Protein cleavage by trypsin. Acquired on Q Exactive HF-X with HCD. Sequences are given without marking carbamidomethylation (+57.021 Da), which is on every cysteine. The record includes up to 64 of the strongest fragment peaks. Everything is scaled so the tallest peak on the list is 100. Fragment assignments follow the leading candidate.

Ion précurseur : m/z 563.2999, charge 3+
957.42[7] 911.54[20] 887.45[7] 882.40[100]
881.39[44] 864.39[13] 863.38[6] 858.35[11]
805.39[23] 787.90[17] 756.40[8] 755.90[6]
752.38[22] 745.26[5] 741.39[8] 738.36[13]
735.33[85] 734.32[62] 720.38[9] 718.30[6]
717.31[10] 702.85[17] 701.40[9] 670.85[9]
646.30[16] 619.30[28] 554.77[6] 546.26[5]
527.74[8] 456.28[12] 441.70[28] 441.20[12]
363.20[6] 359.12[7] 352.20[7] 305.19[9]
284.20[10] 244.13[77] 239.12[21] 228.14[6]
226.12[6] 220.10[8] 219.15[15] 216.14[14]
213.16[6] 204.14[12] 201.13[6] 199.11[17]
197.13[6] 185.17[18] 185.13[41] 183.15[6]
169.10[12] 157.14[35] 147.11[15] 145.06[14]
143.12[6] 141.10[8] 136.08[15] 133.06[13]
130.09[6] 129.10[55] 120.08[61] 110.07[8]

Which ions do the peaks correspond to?
147.11: y1; 204.14: y2; 805.39: y7; 646.30: y11(2+); 702.85: y12(2+); 752.38: y13(2+); 787.90: y14(2+); 185.13: b2; 284.20: b3; 129.10: y1-H2O; 130.09: y1-NH3; 741.39: y7-CH4SO; 670.85: y12-CH4SO(2+); 720.38: y13-CH4SO(2+); 755.90: y14-CH4SO(2+); 157.14: a2; 756.40: y14-CH4SO(2+) M+1

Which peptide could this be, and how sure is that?
IAVINEDKPVEM(+15.99)EGK, 0.99

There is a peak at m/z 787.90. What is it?
Ion y14(2+) is the peak at m/z 787.90: the last 14 residues (AVINEDKPVEMEGK), charge 2+.

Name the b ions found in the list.
b2 and b3.

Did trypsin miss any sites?
None were missed.

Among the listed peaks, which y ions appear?
y1, y2, y7, y11, y12, y13 and y14.